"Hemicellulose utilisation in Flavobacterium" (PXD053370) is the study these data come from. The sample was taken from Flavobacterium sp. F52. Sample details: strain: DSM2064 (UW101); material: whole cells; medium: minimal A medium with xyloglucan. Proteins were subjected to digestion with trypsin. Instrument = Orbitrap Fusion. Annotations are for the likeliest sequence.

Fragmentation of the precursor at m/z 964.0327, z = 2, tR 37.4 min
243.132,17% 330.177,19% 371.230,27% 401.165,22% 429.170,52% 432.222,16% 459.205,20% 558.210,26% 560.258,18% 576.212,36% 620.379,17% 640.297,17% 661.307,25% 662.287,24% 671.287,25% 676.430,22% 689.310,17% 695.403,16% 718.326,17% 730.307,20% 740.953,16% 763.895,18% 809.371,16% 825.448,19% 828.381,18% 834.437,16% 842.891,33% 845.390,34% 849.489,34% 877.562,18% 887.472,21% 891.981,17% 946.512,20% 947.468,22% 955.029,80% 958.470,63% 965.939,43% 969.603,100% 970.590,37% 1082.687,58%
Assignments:
243.132 → int EI
371.230 → int EKI
459.205 → int SEEI
558.210 → b5-18
576.212 → b5
661.307 → a6
671.287 → b6-18
676.430 → y12^2
689.310 → b6
740.953 → y13^2
825.448 → b15-18^2
834.437 → b15^2
845.390 → b8
955.029 → precursor-18^2
958.470 → b9
969.603 → y8
1082.687 → y9
Ranked matches:
* ETSEEIGVLPEKIEIIK (90%)
Monoisotopic mass: 1926.0561 Da
Error: -2.7 ppm
Bond coverage: 6 of 16
Precursor neutral mass: 1926.051 Da
Order not shown by the fragments: E1-E4, G7-V8, P10-I15, I16-K17